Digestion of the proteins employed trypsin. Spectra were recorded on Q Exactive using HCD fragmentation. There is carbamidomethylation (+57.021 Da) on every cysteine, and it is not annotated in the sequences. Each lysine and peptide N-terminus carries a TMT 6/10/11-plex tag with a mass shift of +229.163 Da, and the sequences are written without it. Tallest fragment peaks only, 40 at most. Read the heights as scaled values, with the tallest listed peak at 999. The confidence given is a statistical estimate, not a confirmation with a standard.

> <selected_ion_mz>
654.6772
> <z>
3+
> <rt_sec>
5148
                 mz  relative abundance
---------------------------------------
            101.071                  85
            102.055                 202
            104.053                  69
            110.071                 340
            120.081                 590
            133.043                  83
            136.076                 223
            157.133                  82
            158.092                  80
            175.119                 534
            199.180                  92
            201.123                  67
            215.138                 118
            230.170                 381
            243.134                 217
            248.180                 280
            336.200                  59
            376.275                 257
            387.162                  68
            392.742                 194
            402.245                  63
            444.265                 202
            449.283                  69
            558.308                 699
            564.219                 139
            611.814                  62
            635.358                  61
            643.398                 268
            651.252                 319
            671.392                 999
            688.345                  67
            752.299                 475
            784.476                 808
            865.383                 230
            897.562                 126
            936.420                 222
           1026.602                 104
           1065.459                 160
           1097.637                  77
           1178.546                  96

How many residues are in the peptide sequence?
Residue count: 15.

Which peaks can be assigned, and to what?
175.12 y1
564.22 y4
651.25 y5
752.30 y6
865.38 y7
936.42 y8
1065.46 y9
1178.55 y10
444.27 b2
558.31 b3
671.39 b4
784.48 b5
897.56 b6
1026.60 b7
1097.64 b8
158.09 y1-NH3
387.16 y3-NH3
643.40 a4
215.14 IT internal
243.13 IE internal
102.06 Imm-E
133.04 Imm-C(cam)
230.17 whole tag

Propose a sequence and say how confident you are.
VDNILIEAITSCNDR, 0.99

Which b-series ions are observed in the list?
b2, b3, b4, b5, b6, b7 and b8.